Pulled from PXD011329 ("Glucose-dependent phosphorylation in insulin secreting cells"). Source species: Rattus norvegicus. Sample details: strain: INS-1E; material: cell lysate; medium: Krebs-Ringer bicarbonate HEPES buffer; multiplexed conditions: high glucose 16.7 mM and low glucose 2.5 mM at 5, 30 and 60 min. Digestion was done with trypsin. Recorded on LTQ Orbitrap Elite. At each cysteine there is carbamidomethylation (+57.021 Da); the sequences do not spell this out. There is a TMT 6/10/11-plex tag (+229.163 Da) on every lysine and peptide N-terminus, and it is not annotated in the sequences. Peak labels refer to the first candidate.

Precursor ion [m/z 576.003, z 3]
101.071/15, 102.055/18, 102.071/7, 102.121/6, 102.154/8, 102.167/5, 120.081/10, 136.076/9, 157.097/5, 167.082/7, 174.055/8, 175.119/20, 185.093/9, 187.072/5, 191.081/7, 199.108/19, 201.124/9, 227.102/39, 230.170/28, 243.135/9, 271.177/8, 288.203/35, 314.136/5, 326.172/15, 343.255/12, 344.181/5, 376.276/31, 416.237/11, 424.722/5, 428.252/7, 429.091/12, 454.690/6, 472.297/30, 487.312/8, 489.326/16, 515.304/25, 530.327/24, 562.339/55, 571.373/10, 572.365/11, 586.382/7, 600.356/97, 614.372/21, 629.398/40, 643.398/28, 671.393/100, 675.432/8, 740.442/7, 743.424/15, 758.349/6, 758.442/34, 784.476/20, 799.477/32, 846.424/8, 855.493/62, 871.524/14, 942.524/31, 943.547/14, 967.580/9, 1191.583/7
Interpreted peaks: y1 +R at 175.119, y2 +L at 288.203, y4 +LE at 530.327, y5 +V at 629.398, y6 +E at 758.442, y7 +P at 855.493, y7^2 at 428.252, y8 +S at 942.524, b1 +L at 343.255, b2 +E at 472.297, b3 +Q at 600.356, b4 +A at 671.393, b5 +L at 784.476, y2-NH3 at 271.177, a3 at 572.365, a4 at 643.398, internal SP-CO at 157.097, internal SP-H2O at 167.082, internal SP at 185.093, internal PE-CO at 199.108, internal LS at 201.124, internal PE at 227.102, internal LE at 243.135, internal SPE at 314.136, internal PEV at 326.172, Imm-Q at 101.071, Imm-E at 102.055, whole tag at 230.170
Peptide: LEQALSPEVLELR (high)
Calculated mass: 1724.9875 Da | Intensity explained: 65% | Cleavages seen: 11 of 12 | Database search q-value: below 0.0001